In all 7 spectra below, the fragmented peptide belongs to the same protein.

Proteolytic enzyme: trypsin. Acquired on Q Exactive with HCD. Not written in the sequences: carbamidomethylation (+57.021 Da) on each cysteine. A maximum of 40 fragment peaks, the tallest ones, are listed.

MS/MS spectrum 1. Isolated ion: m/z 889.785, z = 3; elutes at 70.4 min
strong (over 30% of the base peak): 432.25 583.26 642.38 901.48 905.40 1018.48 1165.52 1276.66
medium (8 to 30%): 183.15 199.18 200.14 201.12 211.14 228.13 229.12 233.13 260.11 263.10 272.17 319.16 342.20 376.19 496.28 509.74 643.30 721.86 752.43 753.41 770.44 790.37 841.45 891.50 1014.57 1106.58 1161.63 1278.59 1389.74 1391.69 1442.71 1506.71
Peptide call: VREEEFDLM(ox)ILDFLMQPILGDK
ID confidence: 99%
Next best: none in contention
Interpreted peaks: 642.38 (y6), 1165.52 (b9), 905.40 (b7), 901.48 (y8), 1018.48 (b8), 583.26 (b9++), 432.25 (y4), 1276.66 (y11), 319.16 (y3), 753.41 (y7-NH3), 376.19 (int FDL), 1014.57 (y9), 183.15 (int PI-CO), 509.74 (b8++), 342.20 (int ILD), 1278.59 (b10), 211.14 (int PI), 229.12 (int DL), 1506.71 (b12), 201.12 (int DL-CO), 770.44 (y7), 1389.74 (y12), 1161.63 (y10), 790.37 (b6), 496.28 (int PILGD), 752.43 (y7-H2O), 1442.71 (b12-CH4SO), 1391.69 (b11), 263.10 (int FD), 643.30 (b5), 260.11 (int MQ)

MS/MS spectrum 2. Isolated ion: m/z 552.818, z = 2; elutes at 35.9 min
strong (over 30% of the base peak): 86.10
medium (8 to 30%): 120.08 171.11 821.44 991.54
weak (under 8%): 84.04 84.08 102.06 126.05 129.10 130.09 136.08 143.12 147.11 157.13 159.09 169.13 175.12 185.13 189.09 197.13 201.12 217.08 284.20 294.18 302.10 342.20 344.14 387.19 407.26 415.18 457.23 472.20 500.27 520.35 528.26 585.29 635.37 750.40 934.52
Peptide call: IGIADDILFK
ID confidence: 99%
Next best: none in contention
Interpreted peaks: 86.10 (imm(L/I)), 821.44 (y7), 171.11 (b2), 991.54 (y9), 120.08 (imm(F)), 143.12 (a2), 294.18 (y2), 129.10 (y1-H2O), 147.11 (y1), 407.26 (y3), 84.08 (imm(K-NH3)), 415.18 (int IADD), 750.40 (y6), 130.09 (y1-NH3), 302.10 (int ADD), 934.52 (y8), 157.13 (int IA-CO), 284.20 (b3), 520.35 (y4), 635.37 (y5), 585.29 (b6), 344.14 (int DDI), 185.13 (int IA), 457.23 (int DDIL), 342.20 (int DIL)

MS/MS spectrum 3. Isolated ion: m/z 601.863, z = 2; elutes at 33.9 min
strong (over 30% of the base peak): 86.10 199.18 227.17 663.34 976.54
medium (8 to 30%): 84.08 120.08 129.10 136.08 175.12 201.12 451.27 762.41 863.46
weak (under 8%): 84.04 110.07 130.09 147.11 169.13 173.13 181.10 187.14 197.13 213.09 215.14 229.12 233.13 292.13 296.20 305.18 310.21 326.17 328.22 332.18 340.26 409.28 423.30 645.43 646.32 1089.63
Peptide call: ILLTVPDIYR
ID confidence: 99%
Next best: none in contention
Interpreted peaks: 86.10 (imm(L/I)), 199.18 (a2), 227.17 (b2), 663.34 (y5), 976.54 (y8), 863.46 (y7), 201.12 (int TV), 136.08 (imm(Y)), 451.27 (y3), 762.41 (y6), 175.12 (y1), 215.14 (int LT), 197.13 (int VP), 310.21 (int LLT-H2O), 646.32 (y5-NH3), 423.30 (b4-H2O), 187.14 (int LT-CO), 229.12 (int DI), 213.09 (int PD), 1089.63 (y9), 332.18 (y5++), 326.17 (int PDI), 173.13 (int TV-CO), 169.13 (int VP-CO), 340.26 (b3), 328.22 (int LLT)

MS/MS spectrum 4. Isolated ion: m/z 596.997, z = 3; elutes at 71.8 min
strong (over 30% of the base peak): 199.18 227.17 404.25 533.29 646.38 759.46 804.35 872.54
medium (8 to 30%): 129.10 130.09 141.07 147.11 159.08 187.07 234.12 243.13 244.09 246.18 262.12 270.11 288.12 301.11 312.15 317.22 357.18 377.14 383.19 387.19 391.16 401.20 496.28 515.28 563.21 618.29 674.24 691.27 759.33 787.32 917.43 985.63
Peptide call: ADNFDQLILLIESAVK
ID confidence: 99%
Next best: none in contention
Interpreted peaks: 646.38 (y6), 759.46 (y7), 872.54 (y8), 533.29 (y5), 404.25 (y4), 199.18 (int LI-CO), 804.35 (b7), 227.17 (int LI), 691.27 (b6), 787.32 (b7-NH3), 147.11 (y1), 674.24 (b6-NH3), 246.18 (y2), 317.22 (y3), 243.13 (int IE), 985.63 (y9), 563.21 (b5), 187.07 (b2), 917.43 (b8), 301.11 (b3), 129.10 (y1-H2O), 288.12 (int ESA), 244.09 (int DQ), 270.11 (int ESA-H2O), 377.14 (int DNF), 401.20 (int IESA), 515.28 (y5-H2O), 159.08 (a2), 234.12 (int NF-CO), 262.12 (int NF), 357.18 (int DQL), 387.19 (int ESAV), 130.09 (y1-NH3), 391.16 (int FDQ)

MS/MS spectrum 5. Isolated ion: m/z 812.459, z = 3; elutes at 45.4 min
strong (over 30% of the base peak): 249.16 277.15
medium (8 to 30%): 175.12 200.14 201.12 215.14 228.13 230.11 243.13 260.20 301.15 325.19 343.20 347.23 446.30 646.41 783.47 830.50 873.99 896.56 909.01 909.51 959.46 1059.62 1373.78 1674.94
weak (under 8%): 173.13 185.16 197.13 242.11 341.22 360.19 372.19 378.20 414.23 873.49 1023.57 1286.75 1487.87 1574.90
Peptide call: IYITQAATSISNIYLHSIVSIK
ID confidence: 99%
Next best: none in contention
Interpreted peaks: 249.16 (a2), 277.15 (b2), 1373.78 (y12), 1059.62 (y9), 230.11 (int TQ), 301.15 (int TQA), 347.23 (y3), 783.47 (y7), 215.14 (y4-NH3++), 646.41 (y6), 200.14 (int NI-CO), 896.56 (y8), 446.30 (y4), 228.13 (int NI), 909.51 (y17++ iso1), 201.12 (int SI), 873.99 (y16++ iso1), 325.19 (int ITQ-H2O), 1674.94 (y15), 909.01 (y17++), 343.20 (int ITQ), 260.20 (y2), 173.13 (int SI-CO), 372.19 (int TQAA), 1023.57 (y19++), 873.49 (y16++), 360.19 (int YIT-H2O), 1286.75 (y11), 378.20 (int YIT), 414.23 (int ITQA)

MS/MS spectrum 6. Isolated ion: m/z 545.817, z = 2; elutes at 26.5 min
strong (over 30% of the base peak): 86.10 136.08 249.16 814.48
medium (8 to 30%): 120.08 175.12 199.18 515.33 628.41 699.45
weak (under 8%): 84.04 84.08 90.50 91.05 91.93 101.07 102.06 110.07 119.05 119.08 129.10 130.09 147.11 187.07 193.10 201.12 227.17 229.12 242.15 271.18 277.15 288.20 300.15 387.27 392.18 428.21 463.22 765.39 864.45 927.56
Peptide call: YLDAIQVLR
ID confidence: 99%
Next best: none in contention
Interpreted peaks: 136.08 (imm(Y)), 86.10 (imm(L/I)), 249.16 (a2), 814.48 (y7), 699.45 (y6), 175.12 (y1), 515.33 (y4), 628.41 (y5), 201.12 (int LD-CO), 277.15 (b2), 392.18 (b3), 927.56 (y8), 300.15 (int LDA), 84.04 (imm(Q-NH3)), 229.12 (int LD), 101.07 (imm(Q)), 387.27 (y3), 288.20 (y2), 242.15 (int IQ), 271.18 (y2-NH3), 463.22 (b4), 428.21 (int DAIQ), 187.07 (int DA)

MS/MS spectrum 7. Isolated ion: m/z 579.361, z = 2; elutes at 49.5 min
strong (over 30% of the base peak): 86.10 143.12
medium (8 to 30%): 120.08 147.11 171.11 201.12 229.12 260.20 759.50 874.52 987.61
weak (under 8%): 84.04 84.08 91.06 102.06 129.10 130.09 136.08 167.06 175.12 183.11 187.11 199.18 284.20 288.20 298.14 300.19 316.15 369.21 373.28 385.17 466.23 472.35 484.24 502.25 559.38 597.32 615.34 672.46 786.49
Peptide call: GILDSLSVIIK
ID confidence: 99%
Next best: none in contention
Interpreted peaks: 86.10 (imm(L/I)), 143.12 (a2), 171.11 (b2), 874.52 (y8), 759.50 (y7), 147.11 (y1), 987.61 (y9), 201.12 (int SL), 260.20 (y2), 229.12 (int LD), 84.08 (imm(K-NH3)), 129.10 (y1-H2O), 559.38 (y5), 373.28 (y3), 130.09 (y1-NH3), 187.11 (int SV), 183.11 (int SL-H2O), 300.19 (int LSV), 672.46 (y6), 316.15 (int LDS), 298.14 (int LDS-H2O), 284.20 (b3), 472.35 (y4)

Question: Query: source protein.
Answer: Stage 0 sporulation protein A homolog (Cthe_1378, A3DF81, Acetivibrio thermocellus).

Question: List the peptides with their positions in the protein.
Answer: GILDSLSVIIK (22-32), VREEEFDLMILDFLMQPILGDK (51-72), ADNFDQLILLIESAVK (114-129), ILLTVPDIYR (147-156), IYITQAATSISNIYLHSIVSIK (269-290), YLDAIQVLR (305-313), IGIADDILFK (363-372).

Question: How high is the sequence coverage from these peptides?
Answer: Out of 506 residues, 100; that is 20%.